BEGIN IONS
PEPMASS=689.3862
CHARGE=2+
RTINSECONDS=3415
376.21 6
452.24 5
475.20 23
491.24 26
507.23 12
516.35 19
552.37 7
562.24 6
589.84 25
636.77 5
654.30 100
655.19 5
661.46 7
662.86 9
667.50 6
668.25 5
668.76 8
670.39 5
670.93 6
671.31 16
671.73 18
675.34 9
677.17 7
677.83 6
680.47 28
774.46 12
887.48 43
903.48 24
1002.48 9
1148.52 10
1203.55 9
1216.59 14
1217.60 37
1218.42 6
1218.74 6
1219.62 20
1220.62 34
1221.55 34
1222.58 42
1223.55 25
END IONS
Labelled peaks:
- y(5), 475.20
- y(9), 887.48
- y(10) +D, 1002.48
- b(1) +(+304.21)-A, 376.21
- b(2) +D, 491.24
- b(3) +A, 562.24
- b(4) +L, 675.34
- b(5) +V, 774.46
- b(6) +E, 903.48
- b(10), 1203.55
- p-18^2, 680.47
Call: (+304.21)-ADALVEAGATR
Confidence: confident, 99%
Other possibilities: none close
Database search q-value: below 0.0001 | Organism: Streptomyces formicae

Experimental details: The origin of the sample is Streptomyces formicae. Proteins were cut into peptides with trypsin. The fragmentation method was CID, and the measurements were made on Orbitrap Eclipse. The fragment scans are low resolution (about ±0.5 m/z).